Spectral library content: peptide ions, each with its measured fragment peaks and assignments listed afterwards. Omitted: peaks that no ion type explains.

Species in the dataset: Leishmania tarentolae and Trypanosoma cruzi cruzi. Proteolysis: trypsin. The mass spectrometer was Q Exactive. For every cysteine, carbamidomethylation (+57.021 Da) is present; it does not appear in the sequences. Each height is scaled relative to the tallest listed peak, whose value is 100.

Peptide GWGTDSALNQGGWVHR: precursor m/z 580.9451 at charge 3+
131.081/5 (internal GT-CO)
141.066/9 (internal GT-H2O)
159.076/9 (internal GT)
159.091/24 (Imm-W)
175.119/35 (y1)
203.066/4 (internal DS)
216.113/100 (a2)
217.082/4 (internal TD)
228.134/4 (internal LN)
243.109/7 (internal NQ)
244.108/66 (b2)
256.092/15 (internal GTD-H2O)
274.103/9 (internal GTD)
286.104/4 (internal TDS-H2O)
295.151/2 (y2-NH3)
301.129/6 (b3)
304.113/3 (internal TDS)
312.178/28 (y2)
361.135/3 (internal GTDS)
387.190/4 (internal DSAL)
411.246/21 (y3)
597.326/6 (y4)
654.350/14 (y5)
657.262/4 (b7-H2O)
711.369/49 (y6)
822.407/5 (y7-NH3)
839.431/23 (y7)
936.442/8 (y8-NH3)
953.469/40 (y8)
1049.525/4 (y9-NH3)
1066.552/19 (y9)
1137.588/6 (y10)
1224.624/4 (y11)
Assignment confidence: 98%

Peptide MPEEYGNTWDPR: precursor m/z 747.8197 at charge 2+
104.053/9 (Imm-M)
136.076/2 (Imm-Y)
175.119/9 (y1)
199.108/3 (internal PE-CO)
201.106/4 (a2)
227.103/7 (internal PE)
229.101/4 (b2)
254.161/2 (y2-H2O)
255.145/3 (y2-NH3)
259.092/1 (internal EE)
272.172/100 (y2)
356.146/8 (internal PEE)
358.143/6 (b3)
459.192/1 (a4)
487.187/4 (b4)
519.209/2 (internal PEEY)
622.253/1 (a5)
650.247/1 (b5)
674.334/1 (y5)
788.371/1 (y6)
845.392/6 (y7)
1008.454/5 (y8)
1137.501/4 (y9)
1223.471/3 (b10)
1266.542/3 (y10)
1363.608/2 (y11)
Assignment confidence: 99%

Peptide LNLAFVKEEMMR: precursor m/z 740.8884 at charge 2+
104.053/17 (Imm-M)
175.119/31 (y1)
228.134/100 (b2)
341.218/37 (b3)
823.382/28 (y6)
922.453/32 (y7)
1069.511/37 (y8)
Assignment confidence: 99%